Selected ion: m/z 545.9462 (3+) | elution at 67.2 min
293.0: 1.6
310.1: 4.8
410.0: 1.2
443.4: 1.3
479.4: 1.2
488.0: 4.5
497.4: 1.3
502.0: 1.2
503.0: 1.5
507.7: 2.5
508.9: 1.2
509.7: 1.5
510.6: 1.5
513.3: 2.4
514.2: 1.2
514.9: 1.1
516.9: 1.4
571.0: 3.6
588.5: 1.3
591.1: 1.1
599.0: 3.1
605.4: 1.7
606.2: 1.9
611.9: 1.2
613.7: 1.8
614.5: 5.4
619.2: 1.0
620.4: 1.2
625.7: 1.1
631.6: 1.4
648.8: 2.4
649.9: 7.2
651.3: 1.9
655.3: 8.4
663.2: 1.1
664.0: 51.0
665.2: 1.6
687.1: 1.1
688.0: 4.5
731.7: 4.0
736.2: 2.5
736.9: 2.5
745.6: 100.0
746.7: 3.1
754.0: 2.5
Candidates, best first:
- DFSLRRDHLSVYQ	firm
Molecular formula: C72H110N22O22 | Error: +0.2 ppm | Protein match: Putative aminopeptidase C13A11.05 (SPAC13A11.05, Q09735) | Precursor neutral mass: 1634.817 Da | Order not fixed by the main ion series: D1-L9
What each peak is:
571.0,b9²⁺
614.5,b10²⁺
664.0,b11²⁺
745.6,b12²⁺
655.3,b11-NH3²⁺ or b11-H2O²⁺

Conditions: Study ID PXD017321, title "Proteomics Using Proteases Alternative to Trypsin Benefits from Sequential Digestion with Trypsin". Origin (species): Schizosaccharomyces pombe OY26. The sample: strain: oy26; material: whole cell lysate; extract: in-gel digest with AspN. Proteolytic enzyme: Asp-N. MS instrument: LTQ Orbitrap Elite | fragmentation: CID. MS2 resolution: low (0.5 m/z tolerance).